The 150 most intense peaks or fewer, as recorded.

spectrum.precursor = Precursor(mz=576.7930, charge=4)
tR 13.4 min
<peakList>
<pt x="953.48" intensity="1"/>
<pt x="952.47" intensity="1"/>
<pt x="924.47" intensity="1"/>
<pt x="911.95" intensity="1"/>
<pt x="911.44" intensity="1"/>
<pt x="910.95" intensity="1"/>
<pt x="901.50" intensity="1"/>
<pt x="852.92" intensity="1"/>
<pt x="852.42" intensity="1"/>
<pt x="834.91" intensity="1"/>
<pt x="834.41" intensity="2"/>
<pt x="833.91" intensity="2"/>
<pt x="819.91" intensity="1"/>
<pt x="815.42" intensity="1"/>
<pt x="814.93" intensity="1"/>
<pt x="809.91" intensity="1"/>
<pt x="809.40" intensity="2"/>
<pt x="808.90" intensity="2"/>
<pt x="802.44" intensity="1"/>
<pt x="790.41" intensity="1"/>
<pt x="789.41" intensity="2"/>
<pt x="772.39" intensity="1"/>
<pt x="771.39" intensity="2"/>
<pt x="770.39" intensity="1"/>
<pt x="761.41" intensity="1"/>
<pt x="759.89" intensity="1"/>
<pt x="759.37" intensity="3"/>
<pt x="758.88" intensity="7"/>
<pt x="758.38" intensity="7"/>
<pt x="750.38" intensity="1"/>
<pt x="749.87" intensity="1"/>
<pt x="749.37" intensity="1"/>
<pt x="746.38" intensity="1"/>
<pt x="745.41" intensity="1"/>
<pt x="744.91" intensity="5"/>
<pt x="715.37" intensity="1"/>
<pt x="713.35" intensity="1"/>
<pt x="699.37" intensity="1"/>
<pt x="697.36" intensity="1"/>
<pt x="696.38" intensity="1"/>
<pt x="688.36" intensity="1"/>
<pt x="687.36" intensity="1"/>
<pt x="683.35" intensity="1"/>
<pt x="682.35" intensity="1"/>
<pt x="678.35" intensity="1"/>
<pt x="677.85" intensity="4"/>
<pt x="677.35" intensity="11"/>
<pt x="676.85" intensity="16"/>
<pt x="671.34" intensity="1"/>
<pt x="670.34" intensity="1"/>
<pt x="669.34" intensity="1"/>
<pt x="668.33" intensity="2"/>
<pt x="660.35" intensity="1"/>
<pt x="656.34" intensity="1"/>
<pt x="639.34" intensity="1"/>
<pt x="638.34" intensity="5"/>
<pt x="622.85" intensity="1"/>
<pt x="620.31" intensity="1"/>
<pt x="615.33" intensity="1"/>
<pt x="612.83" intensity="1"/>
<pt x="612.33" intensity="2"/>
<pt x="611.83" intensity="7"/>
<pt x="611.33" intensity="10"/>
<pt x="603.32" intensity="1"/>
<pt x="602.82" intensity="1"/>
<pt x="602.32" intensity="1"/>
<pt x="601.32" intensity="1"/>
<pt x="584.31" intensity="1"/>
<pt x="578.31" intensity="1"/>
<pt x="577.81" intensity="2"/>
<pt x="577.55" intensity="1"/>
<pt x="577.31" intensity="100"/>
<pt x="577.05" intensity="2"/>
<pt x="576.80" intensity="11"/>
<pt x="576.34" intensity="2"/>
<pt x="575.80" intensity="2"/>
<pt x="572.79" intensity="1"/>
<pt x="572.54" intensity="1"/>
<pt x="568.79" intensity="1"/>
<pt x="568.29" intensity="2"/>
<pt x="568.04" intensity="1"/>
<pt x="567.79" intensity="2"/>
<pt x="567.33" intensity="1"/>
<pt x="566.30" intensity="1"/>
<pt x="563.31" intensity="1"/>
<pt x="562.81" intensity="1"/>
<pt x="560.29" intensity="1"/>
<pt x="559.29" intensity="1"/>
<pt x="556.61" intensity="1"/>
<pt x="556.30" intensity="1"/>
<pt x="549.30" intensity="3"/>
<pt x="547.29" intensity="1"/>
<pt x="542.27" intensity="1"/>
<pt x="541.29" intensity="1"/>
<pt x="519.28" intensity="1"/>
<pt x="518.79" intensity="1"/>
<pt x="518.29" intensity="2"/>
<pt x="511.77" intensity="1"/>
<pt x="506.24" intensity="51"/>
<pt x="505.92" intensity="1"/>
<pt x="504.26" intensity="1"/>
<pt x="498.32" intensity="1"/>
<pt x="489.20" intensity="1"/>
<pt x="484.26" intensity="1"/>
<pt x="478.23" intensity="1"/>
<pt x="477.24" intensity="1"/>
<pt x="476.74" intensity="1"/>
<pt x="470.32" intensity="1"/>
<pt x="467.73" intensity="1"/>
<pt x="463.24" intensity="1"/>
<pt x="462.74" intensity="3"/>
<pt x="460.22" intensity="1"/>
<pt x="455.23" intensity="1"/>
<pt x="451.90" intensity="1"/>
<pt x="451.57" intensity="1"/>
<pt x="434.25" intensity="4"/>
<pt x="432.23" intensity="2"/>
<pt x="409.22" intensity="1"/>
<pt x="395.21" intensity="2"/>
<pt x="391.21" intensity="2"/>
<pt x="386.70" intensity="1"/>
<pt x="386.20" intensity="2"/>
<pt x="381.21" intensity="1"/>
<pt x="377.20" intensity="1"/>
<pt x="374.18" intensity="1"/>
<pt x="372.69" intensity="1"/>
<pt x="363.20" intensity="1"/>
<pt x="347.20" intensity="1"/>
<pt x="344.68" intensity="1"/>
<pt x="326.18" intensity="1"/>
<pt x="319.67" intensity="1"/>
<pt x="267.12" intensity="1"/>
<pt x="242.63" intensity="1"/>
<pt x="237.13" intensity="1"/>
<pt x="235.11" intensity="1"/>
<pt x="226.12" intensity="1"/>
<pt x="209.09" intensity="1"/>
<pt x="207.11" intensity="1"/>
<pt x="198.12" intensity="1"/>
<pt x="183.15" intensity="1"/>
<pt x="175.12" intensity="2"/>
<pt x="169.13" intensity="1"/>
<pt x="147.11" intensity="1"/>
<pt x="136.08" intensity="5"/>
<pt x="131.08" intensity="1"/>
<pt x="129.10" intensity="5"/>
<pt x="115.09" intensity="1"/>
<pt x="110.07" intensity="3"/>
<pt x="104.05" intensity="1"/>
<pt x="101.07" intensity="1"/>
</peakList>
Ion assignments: 175.12 y1 +R, 347.20 y3 +TA, 484.26 y4 +H, 242.63 y4++, 541.29 y5 +G, 638.34 y6 +P, 319.67 y6++, 518.29 y9++ +RLQ, 611.33 y11++ +AD, 676.85 y12++ +M, 451.57 y12+++, 758.38 y13++ +Y, 505.92 y13+++, 808.90 y14++ +T, 852.42 y15++ +S, 498.32 b5, 601.32 b6 +C, 688.36 b7 +S, 344.68 b7++, 789.41 b8 +T, 395.21 b8++, 952.47 b9 +Y, 476.74 b9++, 713.35 b13++, 833.91 b15++ +LQ, 910.95 b17++ +PG, 749.37 y7-NH3, 602.82 y11-NH3++, 668.33 y12-NH3++, 749.87 y13-NH3++, 670.34 b7-H2O, 771.39 b8-H2O, 386.20 b8-H2O++, 467.73 b9-H2O++, 470.32 a5, 761.41 a8, 924.47 a9, 572.54 parent-NH3++++, 198.12 internal QP-CO, 226.12 internal QP, 101.07 immonium Q, 104.05 immonium M, 110.07 immonium H, 136.08 immonium Y, 386.70 b8-H2O++ M+1, 451.90 y12+++ M+1, 477.24 b9++ M+1, 518.79 y9++ M+1, 572.79 parent-NH3++++ M+1, 602.32 b6 M+1, 611.83 y11++ M+1, 612.33 y11++ M+2, 612.83 y11++ M+3, 639.34 y6 M+1, 677.35 y12++ M+1, 677.85 y12++ M+2, 678.35 y12++ M+3, 750.38 y7-NH3 M+1, 758.88 y13++ M+1, 759.37 y13++ M+2, 772.39 b8-H2O M+1, 790.41 b8 M+1, 809.40 y14++ M+1, 809.91 y14++ M+2, 834.41 b15++ M+1, 834.91 b15++ M+2, 852.92 y15++ M+1, 953.48 b9 M+1
Call: KRGGVCSTYMADRLQPGHTAR 99%
Formula: C95H158N34O29S2
Calculated mass: 2303.1375 Da
Mass error: +2.3 ppm
Bonds covered: 13 of 20
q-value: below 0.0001
Taxon: Akkermansia muciniphila
Observed mass: 2303.143 Da

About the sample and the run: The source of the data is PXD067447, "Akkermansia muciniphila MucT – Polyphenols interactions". The sample derives from Akkermansia muciniphila ATCC BAA-835. Sample details: strain: MucT (ATCC BAA-835); material: cells; medium: basal medium; treatment: vehicle control; time: 21 h. Proteins were digested with trypsin. MS/MS on Orbitrap Exploris 480, fragmentation by HCD.